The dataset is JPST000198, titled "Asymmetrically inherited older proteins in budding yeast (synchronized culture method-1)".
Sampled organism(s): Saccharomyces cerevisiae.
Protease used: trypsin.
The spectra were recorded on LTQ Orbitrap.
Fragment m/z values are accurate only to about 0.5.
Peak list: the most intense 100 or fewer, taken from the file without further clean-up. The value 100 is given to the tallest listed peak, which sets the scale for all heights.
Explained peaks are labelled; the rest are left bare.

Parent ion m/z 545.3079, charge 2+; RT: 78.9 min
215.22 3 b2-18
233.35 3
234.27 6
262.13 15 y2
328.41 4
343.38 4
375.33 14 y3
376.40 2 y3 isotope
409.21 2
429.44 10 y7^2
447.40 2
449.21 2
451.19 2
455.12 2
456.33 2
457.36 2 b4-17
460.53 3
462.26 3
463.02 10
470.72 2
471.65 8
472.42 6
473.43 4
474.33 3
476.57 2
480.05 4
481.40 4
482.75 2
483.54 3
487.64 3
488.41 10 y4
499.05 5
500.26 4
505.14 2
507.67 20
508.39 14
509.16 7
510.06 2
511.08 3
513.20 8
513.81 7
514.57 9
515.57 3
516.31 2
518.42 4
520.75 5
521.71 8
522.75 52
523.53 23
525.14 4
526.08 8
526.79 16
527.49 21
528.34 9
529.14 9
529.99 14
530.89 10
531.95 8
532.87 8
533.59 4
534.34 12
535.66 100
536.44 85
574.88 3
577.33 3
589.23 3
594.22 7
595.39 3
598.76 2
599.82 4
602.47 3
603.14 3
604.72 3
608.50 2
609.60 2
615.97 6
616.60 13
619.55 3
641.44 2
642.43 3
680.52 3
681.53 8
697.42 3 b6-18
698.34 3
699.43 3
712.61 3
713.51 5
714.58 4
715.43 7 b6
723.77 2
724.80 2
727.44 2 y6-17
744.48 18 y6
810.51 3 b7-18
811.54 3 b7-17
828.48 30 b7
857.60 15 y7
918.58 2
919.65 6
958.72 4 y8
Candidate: MTLQQIISR (confidence 99%)
Theoretical neutral mass: 1088.6012 Da
Share of listed intensity explained: 17%
Bonds covered: 6 of 8
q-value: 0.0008
Organism: Saccharomyces cerevisiae
Precursor neutral mass: 1088.601 Da
Stretches of unproven order: S8-R9